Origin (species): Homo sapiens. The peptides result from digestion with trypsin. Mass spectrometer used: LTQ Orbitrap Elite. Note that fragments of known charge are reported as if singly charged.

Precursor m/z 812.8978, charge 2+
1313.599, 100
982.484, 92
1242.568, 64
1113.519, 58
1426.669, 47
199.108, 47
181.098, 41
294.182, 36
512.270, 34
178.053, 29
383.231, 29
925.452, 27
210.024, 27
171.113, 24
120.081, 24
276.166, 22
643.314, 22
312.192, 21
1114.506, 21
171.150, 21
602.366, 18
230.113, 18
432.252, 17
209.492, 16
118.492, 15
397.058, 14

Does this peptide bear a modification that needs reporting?
Yes - carbamidomethylation on C8.

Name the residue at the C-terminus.
The residue is arginine (R).

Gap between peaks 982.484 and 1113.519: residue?
The peaks are 131.035 apart, matching methionine (M) with residue mass 131.040.

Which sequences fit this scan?
PTLAEMGC[+57.0215]YGLGVTR
Chance of being right: 99%
Close rivals: -

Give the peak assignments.
171.113: a2; 181.098: b2-18; 199.108: b2; 276.166: y2; 294.182: b3-18; 312.192: b3; 383.231: b4; 432.252: y4; 512.270: b5; 602.366: y6; 643.314: b6; 925.452: y8; 982.484: y9; 1113.519: y10; 1242.568: y11; 1313.599: y12; 1426.669: y13